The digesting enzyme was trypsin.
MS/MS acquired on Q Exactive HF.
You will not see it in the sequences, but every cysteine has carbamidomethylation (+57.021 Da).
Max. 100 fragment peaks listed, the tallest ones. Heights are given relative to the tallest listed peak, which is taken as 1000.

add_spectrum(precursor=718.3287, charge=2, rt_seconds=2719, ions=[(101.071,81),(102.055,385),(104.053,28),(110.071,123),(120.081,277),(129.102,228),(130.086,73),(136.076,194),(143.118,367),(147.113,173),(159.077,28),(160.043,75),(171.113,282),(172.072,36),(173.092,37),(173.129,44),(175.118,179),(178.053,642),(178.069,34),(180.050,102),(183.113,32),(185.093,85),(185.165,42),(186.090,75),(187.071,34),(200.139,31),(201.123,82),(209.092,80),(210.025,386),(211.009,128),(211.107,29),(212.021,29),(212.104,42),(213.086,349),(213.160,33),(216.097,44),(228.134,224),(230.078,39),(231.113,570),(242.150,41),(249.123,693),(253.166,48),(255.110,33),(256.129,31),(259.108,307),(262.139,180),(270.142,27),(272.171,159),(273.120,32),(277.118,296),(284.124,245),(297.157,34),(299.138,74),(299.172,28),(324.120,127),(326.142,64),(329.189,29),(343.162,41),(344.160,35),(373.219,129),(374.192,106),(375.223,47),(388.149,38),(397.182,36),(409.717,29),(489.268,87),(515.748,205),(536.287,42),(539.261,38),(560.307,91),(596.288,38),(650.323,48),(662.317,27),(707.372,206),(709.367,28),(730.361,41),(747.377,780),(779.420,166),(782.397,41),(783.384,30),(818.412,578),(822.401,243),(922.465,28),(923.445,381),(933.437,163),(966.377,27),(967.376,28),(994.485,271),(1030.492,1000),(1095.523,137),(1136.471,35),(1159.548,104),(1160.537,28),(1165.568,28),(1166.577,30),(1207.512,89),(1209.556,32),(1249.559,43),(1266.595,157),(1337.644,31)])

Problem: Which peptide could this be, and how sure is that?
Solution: EFEPDAPNYTPR
Confidence in the match: almost certain

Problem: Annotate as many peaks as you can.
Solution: a1 = 102.055 | immonium F = 120.081 | immonium Y = 136.076 | internal DA-CO = 159.077 | y1 = 175.118 | internal PD-CO = 185.093 | internal DA = 187.071 | internal PN = 212.104 | internal PD = 213.086 | a2 = 249.123 | b2-H2O = 259.108 | y2 = 272.171 | b2 = 277.118 | internal PDA = 284.124 | y3 = 373.219 | y6++ = 374.192 | b3-H2O = 388.149 | y7++ = 409.717 | y9++ = 515.748 | y4 = 536.287 | y5 = 650.323 | y6-NH3 = 730.361 | y6 = 747.377 | y7 = 818.412 | y8 = 933.437 | y9 = 1030.492 | y10 = 1159.548
Probable co-eluting peptide: VAGNTATDFANIDK/2 at m/z 718.86, with y1 = 147.113 | b2 = 171.113 | b3 = 228.134 | y2 = 262.139 | y3 = 375.223 | y4 = 489.268 | y5 = 560.307 | y6 = 707.372 | y7 = 822.401 | y8 = 923.445 | y9 = 994.485 | y10 = 1095.523 | y12 = 1266.595